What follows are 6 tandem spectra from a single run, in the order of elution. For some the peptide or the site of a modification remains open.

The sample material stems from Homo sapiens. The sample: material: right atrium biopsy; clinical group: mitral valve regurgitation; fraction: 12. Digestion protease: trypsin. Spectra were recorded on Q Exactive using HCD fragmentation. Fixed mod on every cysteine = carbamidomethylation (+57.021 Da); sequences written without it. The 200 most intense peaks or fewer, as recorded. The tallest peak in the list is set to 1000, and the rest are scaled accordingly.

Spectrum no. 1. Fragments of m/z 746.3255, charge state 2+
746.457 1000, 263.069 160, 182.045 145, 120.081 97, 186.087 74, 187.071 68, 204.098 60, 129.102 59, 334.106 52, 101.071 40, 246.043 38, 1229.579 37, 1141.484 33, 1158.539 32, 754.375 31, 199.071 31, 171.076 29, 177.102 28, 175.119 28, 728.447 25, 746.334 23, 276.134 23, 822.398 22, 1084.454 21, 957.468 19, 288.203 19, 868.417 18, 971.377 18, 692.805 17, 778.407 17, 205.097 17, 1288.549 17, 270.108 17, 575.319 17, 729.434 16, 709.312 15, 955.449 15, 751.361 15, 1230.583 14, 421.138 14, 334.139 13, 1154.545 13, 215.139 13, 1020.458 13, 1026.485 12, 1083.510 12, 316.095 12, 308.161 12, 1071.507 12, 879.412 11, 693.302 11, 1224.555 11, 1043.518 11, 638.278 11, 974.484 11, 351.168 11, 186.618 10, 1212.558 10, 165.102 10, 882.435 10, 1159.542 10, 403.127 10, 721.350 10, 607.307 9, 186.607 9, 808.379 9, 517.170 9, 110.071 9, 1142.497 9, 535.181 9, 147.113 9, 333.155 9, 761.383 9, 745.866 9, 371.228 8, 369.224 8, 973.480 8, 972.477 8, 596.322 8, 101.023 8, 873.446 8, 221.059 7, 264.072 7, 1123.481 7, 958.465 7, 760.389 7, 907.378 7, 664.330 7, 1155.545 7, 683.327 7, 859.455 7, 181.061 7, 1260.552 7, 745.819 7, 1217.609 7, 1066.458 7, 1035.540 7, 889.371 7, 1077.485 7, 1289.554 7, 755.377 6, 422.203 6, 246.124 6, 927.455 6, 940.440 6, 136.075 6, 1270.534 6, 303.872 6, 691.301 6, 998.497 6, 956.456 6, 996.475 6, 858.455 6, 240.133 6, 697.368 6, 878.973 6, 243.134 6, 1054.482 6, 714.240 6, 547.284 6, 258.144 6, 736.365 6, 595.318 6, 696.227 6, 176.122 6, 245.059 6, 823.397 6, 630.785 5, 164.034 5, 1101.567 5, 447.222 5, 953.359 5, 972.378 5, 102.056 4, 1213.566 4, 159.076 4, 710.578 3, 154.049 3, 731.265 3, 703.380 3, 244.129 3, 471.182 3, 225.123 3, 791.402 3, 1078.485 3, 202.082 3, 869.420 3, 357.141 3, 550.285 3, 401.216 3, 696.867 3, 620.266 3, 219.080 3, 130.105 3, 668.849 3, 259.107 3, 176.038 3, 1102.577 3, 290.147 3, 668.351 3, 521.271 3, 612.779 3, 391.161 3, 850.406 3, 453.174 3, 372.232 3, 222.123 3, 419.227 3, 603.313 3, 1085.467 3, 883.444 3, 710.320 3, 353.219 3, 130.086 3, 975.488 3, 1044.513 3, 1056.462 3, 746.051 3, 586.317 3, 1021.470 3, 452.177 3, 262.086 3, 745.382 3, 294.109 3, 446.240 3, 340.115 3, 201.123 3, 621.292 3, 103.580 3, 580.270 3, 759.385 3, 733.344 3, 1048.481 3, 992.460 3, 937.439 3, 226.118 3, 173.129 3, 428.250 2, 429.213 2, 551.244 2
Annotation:
204.10,y2 +QG
351.17,y3 +F
521.27,y5 +LG
778.41,y7 +KE
714.24,b6
971.38,b8 +KE
1084.45,b9 +L
1141.48,b10 +G
1288.55,b11 +F
186.09,y2-H2O
187.07,y2-NH3
333.16,y3-H2O
334.14,y3-NH3
391.16,y4-NH3
760.39,y7-H2O
761.38,y7-NH3
696.23,b6-H2O
953.36,b8-H2O
1066.46,b9-H2O
1123.48,b10-H2O
1270.53,b11-H2O
1056.46,a9
1260.55,a11
353.22,internal KEL-H2O
371.23,internal KEL
428.25,internal KELG
446.24,internal LGFQ
447.22,internal ELGF
101.07,Imm-Q
102.06,Imm-E
120.08,Imm-F
136.08,Imm-Y
372.23,internal KEL iso1
972.38,b8 iso1
1085.47,b9 iso1
1142.50,b10 iso1
1289.55,b11 iso1
ID: DM[Dioxidation]ASNYKELGFQG, 0.70

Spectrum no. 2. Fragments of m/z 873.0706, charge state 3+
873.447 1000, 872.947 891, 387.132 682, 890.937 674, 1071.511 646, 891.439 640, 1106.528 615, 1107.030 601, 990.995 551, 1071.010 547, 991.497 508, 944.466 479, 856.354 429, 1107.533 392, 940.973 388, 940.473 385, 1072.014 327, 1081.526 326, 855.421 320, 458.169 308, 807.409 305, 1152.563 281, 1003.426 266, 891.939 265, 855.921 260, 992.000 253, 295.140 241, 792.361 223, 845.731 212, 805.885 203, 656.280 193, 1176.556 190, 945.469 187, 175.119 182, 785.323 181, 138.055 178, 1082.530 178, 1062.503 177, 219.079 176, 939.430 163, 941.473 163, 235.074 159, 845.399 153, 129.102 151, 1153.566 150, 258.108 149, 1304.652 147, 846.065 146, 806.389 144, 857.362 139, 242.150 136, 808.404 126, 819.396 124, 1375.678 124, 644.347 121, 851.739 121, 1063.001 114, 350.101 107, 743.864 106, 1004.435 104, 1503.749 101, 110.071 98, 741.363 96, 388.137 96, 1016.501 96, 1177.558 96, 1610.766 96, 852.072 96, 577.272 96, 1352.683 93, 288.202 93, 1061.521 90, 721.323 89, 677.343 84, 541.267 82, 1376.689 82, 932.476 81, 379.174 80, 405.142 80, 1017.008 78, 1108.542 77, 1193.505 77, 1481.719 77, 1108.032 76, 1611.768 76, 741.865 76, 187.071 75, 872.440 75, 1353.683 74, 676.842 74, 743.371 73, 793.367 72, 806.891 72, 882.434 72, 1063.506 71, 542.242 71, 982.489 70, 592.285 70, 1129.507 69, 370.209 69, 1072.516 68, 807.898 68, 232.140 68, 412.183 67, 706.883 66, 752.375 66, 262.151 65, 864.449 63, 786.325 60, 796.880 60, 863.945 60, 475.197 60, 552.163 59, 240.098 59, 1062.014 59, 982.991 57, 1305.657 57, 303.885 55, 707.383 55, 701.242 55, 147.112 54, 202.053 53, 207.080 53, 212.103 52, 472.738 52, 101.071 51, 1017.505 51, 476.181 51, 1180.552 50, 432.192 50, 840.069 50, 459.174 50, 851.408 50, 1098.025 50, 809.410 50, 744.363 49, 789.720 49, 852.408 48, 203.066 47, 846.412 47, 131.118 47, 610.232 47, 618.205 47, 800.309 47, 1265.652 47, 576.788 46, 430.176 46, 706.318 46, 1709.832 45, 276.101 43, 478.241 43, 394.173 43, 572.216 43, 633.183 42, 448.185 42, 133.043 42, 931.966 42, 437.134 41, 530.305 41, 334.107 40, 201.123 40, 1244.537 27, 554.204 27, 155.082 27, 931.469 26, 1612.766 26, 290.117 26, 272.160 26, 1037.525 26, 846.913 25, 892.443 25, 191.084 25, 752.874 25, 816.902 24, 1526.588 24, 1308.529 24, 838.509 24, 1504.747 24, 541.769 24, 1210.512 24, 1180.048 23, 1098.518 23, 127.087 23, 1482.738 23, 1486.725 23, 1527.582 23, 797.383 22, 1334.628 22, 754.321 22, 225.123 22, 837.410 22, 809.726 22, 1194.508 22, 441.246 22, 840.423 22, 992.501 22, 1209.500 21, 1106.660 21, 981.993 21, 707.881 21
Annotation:
175.12,y1 +R
288.20,y2 +I
530.31,y4 +NQ
644.35,y5 +N
807.41,y6 +Y
944.47,y7 +H
472.74,y7++
1081.53,y8 +H
541.27,y8++
1152.56,y9 +A
576.79,y9++
1265.65,y10 +I
1352.68,y11 +S
676.84,y11++
1481.72,y12 +E
741.36,y12++
1610.77,y13 +E
805.89,y13++
1709.83,y14 +V
855.42,y14++
890.94,y15++ +A
940.47,y16++ +V
991.00,y17++ +T
1071.01,y18++ +C
1106.53,y19++ +A
1180.05,y20++ +M[Oxidation]
187.07,b2 +EG
258.11,b3 +A
405.14,b4 +M[Oxidation]
476.18,b5 +A
796.88,y13-H2O++
931.47,y16-H2O++
931.97,y16-NH3++
981.99,y17-H2O++
982.49,y17-NH3++
1062.50,y18-NH3++
1098.03,y19-NH3++
240.10,b3-H2O
387.13,b4-H2O
412.18,b5-CH4SO
458.17,b5-H2O
572.22,b6-CH4SO
618.21,b6-H2O
448.19,a5
191.08,internal AM[Oxidation]-CO
201.12,internal TV
219.08,internal AM[Oxidation]
242.15,internal QI
272.16,internal TVA
276.10,internal GAM[Oxidation]
290.12,internal AM[Oxidation]A
432.19,internal ACTV
101.07,Imm-Q
110.07,Imm-H
133.04,Imm-C(cam)
388.14,b4-H2O iso1
459.17,b5-H2O iso1
541.77,y8++ iso1
677.34,y11++ iso1
741.87,y12++ iso1
797.38,y13-H2O++ iso1
806.39,y13++ iso1
806.89,y13++ iso2
855.92,y14++ iso1
891.44,y15++ iso1
891.94,y15++ iso2
892.44,y15++ iso3
932.48,y16-NH3++ iso1
940.97,y16++ iso1
941.47,y16++ iso2
945.47,y7 iso1
982.99,y17-NH3++ iso1
991.50,y17++ iso1
992.00,y17++ iso2
992.50,y17++ iso3
1063.00,y18-NH3++ iso1
1063.51,y18-NH3++ iso2
1071.51,y18++ iso1
1072.01,y18++ iso2
1072.52,y18++ iso3
1082.53,y8 iso1
1098.52,y19-NH3++ iso1
1107.03,y19++ iso1
1107.53,y19++ iso2
1108.03,y19++ iso3
1153.57,y9 iso1
1180.55,y20++ iso1
1353.68,y11 iso1
1611.77,y13 iso1
1612.77,y13 iso2
ID: EGAM[Oxidation]ACTVAVEESIAHHYNNQIR as its M+1 isotope, 0.99

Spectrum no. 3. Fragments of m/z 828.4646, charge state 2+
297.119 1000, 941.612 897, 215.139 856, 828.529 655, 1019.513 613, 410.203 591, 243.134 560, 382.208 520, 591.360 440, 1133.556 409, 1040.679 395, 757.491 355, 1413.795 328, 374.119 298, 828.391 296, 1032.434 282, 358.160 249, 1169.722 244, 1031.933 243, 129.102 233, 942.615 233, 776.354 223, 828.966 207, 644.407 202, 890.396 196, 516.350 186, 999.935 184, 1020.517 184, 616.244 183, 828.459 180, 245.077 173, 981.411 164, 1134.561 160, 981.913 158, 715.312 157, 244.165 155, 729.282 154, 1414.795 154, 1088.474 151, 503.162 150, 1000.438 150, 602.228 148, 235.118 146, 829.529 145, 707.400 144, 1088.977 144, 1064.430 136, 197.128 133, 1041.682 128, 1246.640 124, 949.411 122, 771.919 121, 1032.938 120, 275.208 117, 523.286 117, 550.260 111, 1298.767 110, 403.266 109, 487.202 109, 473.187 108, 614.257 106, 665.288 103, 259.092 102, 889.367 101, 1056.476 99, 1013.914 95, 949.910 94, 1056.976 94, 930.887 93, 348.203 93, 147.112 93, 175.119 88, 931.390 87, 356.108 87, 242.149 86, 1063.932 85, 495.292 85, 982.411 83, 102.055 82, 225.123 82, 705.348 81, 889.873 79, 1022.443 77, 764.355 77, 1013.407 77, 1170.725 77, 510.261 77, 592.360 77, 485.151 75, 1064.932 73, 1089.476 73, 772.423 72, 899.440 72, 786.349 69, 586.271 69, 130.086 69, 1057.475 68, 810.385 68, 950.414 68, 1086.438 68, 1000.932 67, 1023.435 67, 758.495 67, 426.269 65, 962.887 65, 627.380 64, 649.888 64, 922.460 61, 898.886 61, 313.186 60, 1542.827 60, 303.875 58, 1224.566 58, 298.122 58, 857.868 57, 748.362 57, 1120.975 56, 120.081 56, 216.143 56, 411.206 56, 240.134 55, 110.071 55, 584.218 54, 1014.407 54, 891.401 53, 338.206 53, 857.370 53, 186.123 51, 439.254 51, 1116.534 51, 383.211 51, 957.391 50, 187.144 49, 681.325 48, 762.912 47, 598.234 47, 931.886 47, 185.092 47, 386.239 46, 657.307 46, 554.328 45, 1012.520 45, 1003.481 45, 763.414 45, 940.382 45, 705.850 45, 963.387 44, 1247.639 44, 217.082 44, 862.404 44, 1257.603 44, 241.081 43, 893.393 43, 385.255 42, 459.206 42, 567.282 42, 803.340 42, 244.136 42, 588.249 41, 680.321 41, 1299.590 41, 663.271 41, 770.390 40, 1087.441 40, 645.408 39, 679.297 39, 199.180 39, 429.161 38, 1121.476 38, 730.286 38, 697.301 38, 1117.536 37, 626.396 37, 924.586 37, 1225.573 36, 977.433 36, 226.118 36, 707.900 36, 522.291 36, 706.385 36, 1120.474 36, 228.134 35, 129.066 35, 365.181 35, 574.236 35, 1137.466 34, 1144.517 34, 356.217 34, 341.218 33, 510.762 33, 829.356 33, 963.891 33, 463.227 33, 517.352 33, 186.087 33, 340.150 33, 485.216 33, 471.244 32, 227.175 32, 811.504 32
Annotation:
147.11,y1 +K
275.21,y2 +K
403.27,y3 +Q
516.35,y4 +L
644.41,y5 +Q
757.49,y6 +L
941.61,y8 +LA
1040.68,y9 +V
1169.72,y10 +Q[Deamidated]
1298.77,y11 +E
649.89,y11++
1413.80,y12 +D
707.40,y12++
1542.83,y13 +E
771.92,y13++
243.13,b2 +IE
358.16,b3 +D
487.20,b4 +E
616.24,b5 +Q[Deamidated]
715.31,b6 +V
899.44,b8 +LA
1012.52,b9 +L
129.10,y1-H2O
130.09,y1-NH3
385.26,y3-H2O
386.24,y3-NH3
627.38,y5-NH3
811.50,y7-NH3
924.59,y8-NH3
762.91,y13-H2O++
225.12,b2-H2O
340.15,b3-H2O
598.23,b5-H2O
697.30,b6-H2O
810.39,b7-H2O
215.14,a2
459.21,a4
588.25,a5
828.46,p++
313.19,internal ALQ
356.11,internal EDE-H2O
374.12,internal EDE
426.27,internal LALQ
471.24,internal EQ[Deamidated]VL
473.19,internal DEQ[Deamidated]V
503.16,internal EDEQ[Deamidated]
102.06,Imm-E
216.14,a2 iso1
244.14,b2 iso1
517.35,y4 iso1
645.41,y5 iso1
707.90,y12++ iso1
758.50,y6 iso1
763.41,y13-H2O++ iso1
772.42,y13++ iso1
828.97,p++ iso1
942.62,y8 iso1
1041.68,y9 iso1
1170.73,y10 iso1
1414.80,y12 iso1
ID: IEDEQ[Deamidated]VLALQLQKK, 0.99
Error: +0.3 ppm

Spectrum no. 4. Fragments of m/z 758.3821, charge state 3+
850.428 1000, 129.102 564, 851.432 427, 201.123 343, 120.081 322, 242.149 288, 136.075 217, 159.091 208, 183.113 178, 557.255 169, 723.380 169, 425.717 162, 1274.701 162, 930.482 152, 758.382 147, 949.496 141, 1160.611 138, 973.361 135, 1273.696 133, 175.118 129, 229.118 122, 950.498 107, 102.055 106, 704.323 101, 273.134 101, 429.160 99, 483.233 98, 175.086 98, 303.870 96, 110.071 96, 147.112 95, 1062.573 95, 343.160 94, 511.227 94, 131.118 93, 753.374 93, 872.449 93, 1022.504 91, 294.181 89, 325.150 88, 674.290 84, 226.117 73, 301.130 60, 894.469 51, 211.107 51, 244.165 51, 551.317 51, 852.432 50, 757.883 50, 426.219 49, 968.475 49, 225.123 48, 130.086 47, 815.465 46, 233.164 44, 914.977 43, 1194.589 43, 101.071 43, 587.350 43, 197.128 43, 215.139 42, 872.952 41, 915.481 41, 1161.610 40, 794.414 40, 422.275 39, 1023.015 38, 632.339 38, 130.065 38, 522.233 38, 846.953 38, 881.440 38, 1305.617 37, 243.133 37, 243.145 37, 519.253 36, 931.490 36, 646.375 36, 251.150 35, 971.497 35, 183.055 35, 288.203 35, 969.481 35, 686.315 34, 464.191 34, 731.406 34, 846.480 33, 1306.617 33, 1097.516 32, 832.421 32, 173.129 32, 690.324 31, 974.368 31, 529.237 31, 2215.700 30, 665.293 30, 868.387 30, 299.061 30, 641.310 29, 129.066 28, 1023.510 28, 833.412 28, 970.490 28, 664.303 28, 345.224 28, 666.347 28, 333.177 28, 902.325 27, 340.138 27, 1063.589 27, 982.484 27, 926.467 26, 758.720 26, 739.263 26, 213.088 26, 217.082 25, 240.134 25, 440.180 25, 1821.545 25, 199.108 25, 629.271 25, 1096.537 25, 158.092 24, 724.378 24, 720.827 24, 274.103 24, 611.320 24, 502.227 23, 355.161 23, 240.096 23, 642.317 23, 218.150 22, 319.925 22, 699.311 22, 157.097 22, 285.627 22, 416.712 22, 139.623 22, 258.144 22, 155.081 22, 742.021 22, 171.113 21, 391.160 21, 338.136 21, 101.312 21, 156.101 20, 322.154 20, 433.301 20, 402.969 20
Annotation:
147.11,y1 +K
294.18,y2 +F
422.28,y3 +K
551.32,y4 +E
666.35,y5 +D
753.37,y6 +S
850.43,y7 +P
425.72,y7++
949.50,y8 +V
1062.57,y9 +L
872.45,y14++
1022.50,y16++ +NW
229.12,b2 +EV
343.16,b3 +N
529.24,b4 +W
129.10,y1-H2O
130.09,y1-NH3
832.42,y7-H2O
416.71,y7-H2O++
211.11,b2-H2O
325.15,b3-H2O
511.23,b4-H2O
674.29,b5-H2O
1305.62,b10-H2O
102.06,a1
201.12,a2
197.13,internal VP
240.13,internal EK-H2O
243.15,internal NK
258.14,internal EK
273.13,internal NW-CO
301.13,internal NW
391.16,internal FEN
429.16,internal PSDE
440.18,internal YFE
464.19,internal NWY
519.25,internal FENK
557.26,internal PSDEK
704.32,internal PSDEKF
120.08,Imm-F
136.08,Imm-Y
159.09,Imm-W
426.22,y7++ iso1
851.43,y7 iso1
852.43,y7 iso2
872.95,y14++ iso1
950.50,y8 iso1
1023.02,y16++ iso1
1023.51,y16++ iso2
1306.62,b10-H2O iso1
ID: EVNWYFENKLVPSDEKFK as its M+1 isotope, 0.99

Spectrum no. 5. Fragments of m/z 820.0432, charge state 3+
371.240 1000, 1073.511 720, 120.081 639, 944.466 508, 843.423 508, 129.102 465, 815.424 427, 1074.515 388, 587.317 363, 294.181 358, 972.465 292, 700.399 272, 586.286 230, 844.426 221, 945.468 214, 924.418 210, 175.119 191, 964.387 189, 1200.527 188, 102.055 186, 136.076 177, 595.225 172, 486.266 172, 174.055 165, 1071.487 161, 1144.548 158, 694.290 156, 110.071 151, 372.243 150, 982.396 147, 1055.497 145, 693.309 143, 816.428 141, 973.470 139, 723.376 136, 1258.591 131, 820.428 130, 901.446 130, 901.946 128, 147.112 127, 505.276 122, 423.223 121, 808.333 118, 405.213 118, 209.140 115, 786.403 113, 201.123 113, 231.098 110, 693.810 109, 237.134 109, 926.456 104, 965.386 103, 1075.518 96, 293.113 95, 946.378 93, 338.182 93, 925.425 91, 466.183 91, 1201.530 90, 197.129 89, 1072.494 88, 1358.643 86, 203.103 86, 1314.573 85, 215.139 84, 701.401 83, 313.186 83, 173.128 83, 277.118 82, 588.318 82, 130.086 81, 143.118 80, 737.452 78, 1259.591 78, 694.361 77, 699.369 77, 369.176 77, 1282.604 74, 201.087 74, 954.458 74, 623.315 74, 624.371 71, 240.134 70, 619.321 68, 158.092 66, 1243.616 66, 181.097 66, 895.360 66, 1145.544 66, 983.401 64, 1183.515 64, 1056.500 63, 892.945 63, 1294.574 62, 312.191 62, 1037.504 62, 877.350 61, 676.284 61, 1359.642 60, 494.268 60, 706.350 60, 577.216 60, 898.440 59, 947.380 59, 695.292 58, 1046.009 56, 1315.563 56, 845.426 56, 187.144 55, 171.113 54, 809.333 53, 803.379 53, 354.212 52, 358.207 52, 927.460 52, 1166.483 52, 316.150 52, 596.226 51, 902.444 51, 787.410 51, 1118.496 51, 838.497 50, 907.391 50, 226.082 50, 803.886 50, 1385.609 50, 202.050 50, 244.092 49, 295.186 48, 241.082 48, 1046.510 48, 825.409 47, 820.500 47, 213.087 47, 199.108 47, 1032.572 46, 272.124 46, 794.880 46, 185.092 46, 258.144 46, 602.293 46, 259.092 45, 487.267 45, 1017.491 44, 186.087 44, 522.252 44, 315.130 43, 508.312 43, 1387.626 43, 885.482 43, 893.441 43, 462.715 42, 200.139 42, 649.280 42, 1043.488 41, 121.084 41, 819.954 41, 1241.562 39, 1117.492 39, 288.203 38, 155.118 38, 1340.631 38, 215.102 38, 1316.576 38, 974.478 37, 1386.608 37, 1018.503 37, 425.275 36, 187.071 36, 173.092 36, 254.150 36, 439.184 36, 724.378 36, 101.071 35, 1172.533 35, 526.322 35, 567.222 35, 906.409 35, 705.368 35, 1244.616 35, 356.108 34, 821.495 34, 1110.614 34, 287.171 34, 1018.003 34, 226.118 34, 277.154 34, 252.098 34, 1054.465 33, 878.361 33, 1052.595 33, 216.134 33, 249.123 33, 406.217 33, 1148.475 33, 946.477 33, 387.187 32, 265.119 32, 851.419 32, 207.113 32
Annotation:
175.12,y1 +R
371.24,y3 +PV
486.27,y4 +D
587.32,y5 +T
700.40,y6 +L
815.42,y7 +D
944.47,y8 +E
1073.51,y9 +E
1144.55,y10 +A
1258.59,y11 +N
1387.63,y12 +E
200.14,b2 +KA
287.17,b3 +S
358.21,b4 +A
505.28,b5 +F
619.32,b6 +N
706.35,b7 +S
924.42,b8 +W[Dioxidation]
462.72,b8++
1071.49,b9 +F
1200.53,b10 +E
1314.57,b11 +N
1385.61,b12 +A
693.31,b12++
158.09,y1-NH3
354.21,y3-NH3
926.46,y8-H2O
1055.50,y9-H2O
1241.56,y11-NH3
602.29,b6-NH3
906.41,b8-H2O
907.39,b8-NH3
1054.47,b9-NH3
649.28,b11-NH3++
1043.49,a9
1172.53,a10
173.09,internal AE-CO
185.09,internal DP-CO
186.09,internal NA
187.14,internal LT-CO
197.13,internal PV
201.09,internal AE
213.09,internal DP
215.14,internal LT
226.08,internal EN-H2O
231.10,internal EE-CO
241.08,internal EE-H2O
244.09,internal EN
249.12,internal FE-CO
259.09,internal EE
277.12,internal FE
315.13,internal ENA
567.22,internal FNSW[Dioxidation]
102.06,Imm-E
120.08,Imm-F
121.08,Imm-F iso1
372.24,y3 iso1
487.27,y4 iso1
588.32,y5 iso1
693.81,b12++ iso1
701.40,y6 iso1
816.43,y7 iso1
925.43,b8 iso1
927.46,y8-H2O iso1
945.47,y8 iso1
946.48,y8 iso2
1056.50,y9-H2O iso1
1072.49,b9 iso1
1074.52,y9 iso1
1075.52,y9 iso2
1145.54,y10 iso1
1201.53,b10 iso1
1259.59,y11 iso1
1386.61,b12 iso1
ID: KASAFNSW[Dioxidation]FENAEEDLTDPVR, 0.90
Error: -0.3 ppm

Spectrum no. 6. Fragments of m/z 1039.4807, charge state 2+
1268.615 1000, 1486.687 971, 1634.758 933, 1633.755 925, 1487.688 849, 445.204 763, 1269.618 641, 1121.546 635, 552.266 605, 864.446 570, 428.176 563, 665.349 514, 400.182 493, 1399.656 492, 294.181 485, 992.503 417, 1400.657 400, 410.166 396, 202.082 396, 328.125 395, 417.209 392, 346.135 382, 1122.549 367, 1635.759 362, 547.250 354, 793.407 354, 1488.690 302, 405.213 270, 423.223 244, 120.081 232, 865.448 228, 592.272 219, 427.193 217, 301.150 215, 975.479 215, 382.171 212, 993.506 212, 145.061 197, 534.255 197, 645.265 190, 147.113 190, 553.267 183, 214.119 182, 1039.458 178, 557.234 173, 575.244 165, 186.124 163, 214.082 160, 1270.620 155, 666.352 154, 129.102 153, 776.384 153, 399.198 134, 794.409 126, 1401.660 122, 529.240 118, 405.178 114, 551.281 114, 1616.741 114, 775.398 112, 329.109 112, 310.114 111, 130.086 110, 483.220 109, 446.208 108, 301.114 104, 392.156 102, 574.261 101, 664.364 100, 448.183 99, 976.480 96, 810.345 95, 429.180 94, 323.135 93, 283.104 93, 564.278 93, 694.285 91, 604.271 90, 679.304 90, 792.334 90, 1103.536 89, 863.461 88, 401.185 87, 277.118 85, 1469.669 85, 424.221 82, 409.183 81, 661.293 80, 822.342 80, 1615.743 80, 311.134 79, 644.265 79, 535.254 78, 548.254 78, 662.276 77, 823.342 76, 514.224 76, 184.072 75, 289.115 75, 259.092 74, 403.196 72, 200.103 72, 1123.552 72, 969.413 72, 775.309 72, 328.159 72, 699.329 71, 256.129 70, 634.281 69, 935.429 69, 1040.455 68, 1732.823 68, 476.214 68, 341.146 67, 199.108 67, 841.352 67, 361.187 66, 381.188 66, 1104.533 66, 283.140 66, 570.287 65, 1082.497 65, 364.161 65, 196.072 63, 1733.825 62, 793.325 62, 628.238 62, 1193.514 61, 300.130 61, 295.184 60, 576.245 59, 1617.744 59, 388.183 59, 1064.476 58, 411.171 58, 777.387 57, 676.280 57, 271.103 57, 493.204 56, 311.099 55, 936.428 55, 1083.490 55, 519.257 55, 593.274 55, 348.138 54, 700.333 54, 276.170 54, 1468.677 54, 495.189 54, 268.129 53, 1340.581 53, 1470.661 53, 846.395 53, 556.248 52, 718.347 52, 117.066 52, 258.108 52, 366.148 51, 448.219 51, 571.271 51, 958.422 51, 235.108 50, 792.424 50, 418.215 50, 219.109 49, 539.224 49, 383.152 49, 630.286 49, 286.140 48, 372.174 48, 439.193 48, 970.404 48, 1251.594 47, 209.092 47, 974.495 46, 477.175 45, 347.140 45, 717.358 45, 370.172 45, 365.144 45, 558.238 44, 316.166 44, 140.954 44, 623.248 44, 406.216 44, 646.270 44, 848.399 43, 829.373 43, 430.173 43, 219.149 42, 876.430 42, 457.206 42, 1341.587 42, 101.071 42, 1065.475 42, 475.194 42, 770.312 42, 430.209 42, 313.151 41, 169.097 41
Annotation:
147.11,y1 +K
294.18,y2 +F
423.22,y3 +E
552.27,y4 +Q[Deamidated]
665.35,y5 +I
793.41,y6 +Q
864.45,y7 +A
992.50,y8 +Q
1121.55,y9 +E
1268.62,y10 +F
1399.66,y11 +M
1486.69,y12 +S
1633.76,y13 +F
1732.82,y14 +V
145.06,b2 +GS
346.14,b4 +SN
445.20,b5 +V
592.27,b6 +F
679.30,b7 +S
810.35,b8 +M
129.10,y1-H2O
130.09,y1-NH3
276.17,y2-H2O
405.21,y3-H2O
534.26,y4-H2O
775.40,y6-H2O
776.38,y6-NH3
974.50,y8-H2O
975.48,y8-NH3
1103.54,y9-H2O
1251.59,y10-NH3
1468.68,y12-H2O
1469.67,y12-NH3
1615.74,y13-H2O
1616.74,y13-NH3
214.08,b3-H2O
328.13,b4-H2O
329.11,b4-NH3
427.19,b5-H2O
428.18,b5-NH3
574.26,b6-H2O
575.24,b6-NH3
661.29,b7-H2O
662.28,b7-NH3
792.33,b8-H2O
117.07,a2
417.21,a5
564.28,a6
184.07,internal SN-H2O
186.12,internal NV-CO
200.10,internal QA
202.08,internal SN
214.12,internal NV
235.11,internal FS
258.11,internal EQ
259.09,internal Q[Deamidated]E
271.10,internal SSN-H2O
277.12,internal FE
283.14,internal SNV-H2O
289.12,internal SSN
301.15,internal SNV
328.16,internal QAQ
348.14,internal FSM-H2O
361.19,internal NVF
366.15,internal FSM
372.17,internal IQ[Deamidated]E
388.18,internal SSNV
405.18,internal FEQ
448.22,internal SNVF
457.21,internal EQAQ
476.21,internal FEQA
495.19,internal SMFE
101.07,Imm-Q
120.08,Imm-F
295.18,y2 iso1
347.14,b4 iso1
406.22,y3-H2O iso1
418.22,a5 iso1
429.18,b5-NH3 iso1
446.21,b5 iso1
535.25,y4-H2O iso1
553.27,y4 iso1
576.25,b6-NH3 iso1
593.27,b6 iso1
666.35,y5 iso1
777.39,y6-NH3 iso1
794.41,y6 iso1
865.45,y7 iso1
976.48,y8-NH3 iso1
993.51,y8 iso1
1104.53,y9-H2O iso1
1122.55,y9 iso1
1123.55,y9 iso2
1269.62,y10 iso1
1270.62,y10 iso2
1400.66,y11 iso1
1401.66,y11 iso2
1470.66,y12-NH3 iso1
1487.69,y12 iso1
1488.69,y12 iso2
1617.74,y13-NH3 iso1
1634.76,y13 iso1
1635.76,y13 iso2
1733.83,y14 iso1
ID: GSSNVFSMFEQAQIQ[Deamidated]EFK, 0.99
Error: +0.3 ppm